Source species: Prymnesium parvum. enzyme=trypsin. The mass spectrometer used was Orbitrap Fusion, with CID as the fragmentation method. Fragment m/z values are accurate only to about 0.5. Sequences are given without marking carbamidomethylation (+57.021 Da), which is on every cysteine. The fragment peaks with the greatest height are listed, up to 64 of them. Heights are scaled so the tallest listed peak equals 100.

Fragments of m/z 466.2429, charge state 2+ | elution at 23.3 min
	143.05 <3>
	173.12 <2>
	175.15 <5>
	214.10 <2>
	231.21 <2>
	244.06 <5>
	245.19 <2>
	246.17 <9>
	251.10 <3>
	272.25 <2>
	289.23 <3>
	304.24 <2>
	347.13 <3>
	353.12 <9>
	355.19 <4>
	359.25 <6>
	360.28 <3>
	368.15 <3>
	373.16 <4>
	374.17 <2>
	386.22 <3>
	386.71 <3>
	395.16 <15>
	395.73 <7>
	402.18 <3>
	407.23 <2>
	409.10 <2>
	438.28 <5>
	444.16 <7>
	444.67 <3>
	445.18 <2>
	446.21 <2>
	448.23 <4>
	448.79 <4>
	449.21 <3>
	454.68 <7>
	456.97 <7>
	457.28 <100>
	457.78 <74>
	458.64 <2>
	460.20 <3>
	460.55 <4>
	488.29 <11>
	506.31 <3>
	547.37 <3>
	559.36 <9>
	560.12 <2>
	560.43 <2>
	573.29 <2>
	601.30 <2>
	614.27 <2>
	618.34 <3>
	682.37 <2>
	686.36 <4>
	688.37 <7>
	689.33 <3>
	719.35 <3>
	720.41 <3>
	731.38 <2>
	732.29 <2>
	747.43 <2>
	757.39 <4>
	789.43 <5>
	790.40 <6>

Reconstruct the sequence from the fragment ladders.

The precursor has m/z 466.2429 and charge 2+, which gives a neutral mass of 930.471 Da.

y series | from C-terminus | start H2O + H+ (19.018):
y1 175.15: +156.13 = R
y2 246.17: +71.02 = A
y3 359.25: +113.08 = L/I
y4 488.29: +129.04 = E
y5 559.36: +71.07 = A
y6 688.37: +129.01 = E
y7 789.43: +101.06 = T
Between the last y ion and the whole peptide (MH+): 142.05 = a mass that would fit A + A

Series: b; read from: N-terminus; start: a proton (1.007):
b2 143.05: +142.04 = a mass that would fit A + A
b3 244.06: +101.01 = T
b4 373.16: +129.10 = E
b5 444.16: +71.00 = A
b6 573.29: +129.13 = E
b7 686.36: +113.07 = L/I
b8 757.39: +71.03 = A
From the last b ion to the whole peptide (MH+, less water): 156.08 = R

The steps fix (142.04 Da)TEAELAR, where a mass stands for residues that they leave open. Any L could be I.

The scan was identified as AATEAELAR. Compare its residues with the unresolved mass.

142.04 = AA (calculated 142.074)
The peptide's calculated mass is 930.477 Da.

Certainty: near certain, 99%
Assigned peaks:
175.15,y1
246.17,y2
359.25,y3
488.29,y4
559.36,y5
688.37,y6
789.43,y7
395.16,y7++
143.05,b2
244.06,b3
373.16,b4
444.16,b5
573.29,b6
686.36,b7
757.39,b8
355.19,b4-H2O
457.28,parent-H2O++
689.33,y6 M+1